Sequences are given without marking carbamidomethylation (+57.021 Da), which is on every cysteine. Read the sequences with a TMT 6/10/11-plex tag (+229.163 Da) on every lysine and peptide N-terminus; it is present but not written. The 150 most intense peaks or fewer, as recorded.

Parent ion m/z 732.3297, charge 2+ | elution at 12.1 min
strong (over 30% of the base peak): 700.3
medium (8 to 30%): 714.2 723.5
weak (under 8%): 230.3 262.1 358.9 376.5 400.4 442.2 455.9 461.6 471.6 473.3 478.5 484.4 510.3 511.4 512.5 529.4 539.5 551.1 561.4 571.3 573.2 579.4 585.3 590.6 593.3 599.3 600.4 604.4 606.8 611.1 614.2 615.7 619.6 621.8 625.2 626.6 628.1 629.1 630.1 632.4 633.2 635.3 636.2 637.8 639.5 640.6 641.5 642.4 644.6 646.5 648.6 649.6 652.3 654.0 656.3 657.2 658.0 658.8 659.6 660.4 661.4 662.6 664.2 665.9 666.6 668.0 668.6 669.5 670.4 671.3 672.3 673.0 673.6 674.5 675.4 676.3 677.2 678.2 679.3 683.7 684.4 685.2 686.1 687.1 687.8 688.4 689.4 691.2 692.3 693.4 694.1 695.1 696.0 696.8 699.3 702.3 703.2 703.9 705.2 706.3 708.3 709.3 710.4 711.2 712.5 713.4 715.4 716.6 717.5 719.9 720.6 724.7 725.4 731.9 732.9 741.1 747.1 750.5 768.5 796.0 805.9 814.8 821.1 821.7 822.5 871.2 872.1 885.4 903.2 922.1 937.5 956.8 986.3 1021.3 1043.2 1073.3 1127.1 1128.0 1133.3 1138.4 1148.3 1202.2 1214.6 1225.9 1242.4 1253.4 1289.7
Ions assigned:
precursor-H2O++: 723.5
y7: 871.2
b3: 593.3
y6-NH3: 691.2
b8: 1202.2
y6: 708.3
y6-NH3 iso1: 692.3
y2: 262.1
y6 iso1: 709.3
y7 iso1: 872.1
Proposed peptide: TM[Oxidation]DYETSESR (confidence 90%)
Mods: oxidation on M2
Formula: C56[13C]4H95N14[15N]O25S
Monoisotopic mass: 1462.6449 Da
Precursor mass error: -0.0 ppm
Bond coverage: 3 of 9
Protein: Disheveled-associated activator of morphogenesis 1 (DAAM1, Q9Y4D1)
Location: 167-176
Precursor neutral mass: 1462.645 Da
Residues the ladder does not order: T1-D3, E5-E8, S9-R10

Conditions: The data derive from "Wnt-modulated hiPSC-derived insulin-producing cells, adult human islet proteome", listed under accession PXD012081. The sample was taken from Homo sapiens. Digestion was done with trypsin. Mass spectrometer Orbitrap Fusion, fragmentation CID. Expect fragment mass errors of up to 0.5 m/z.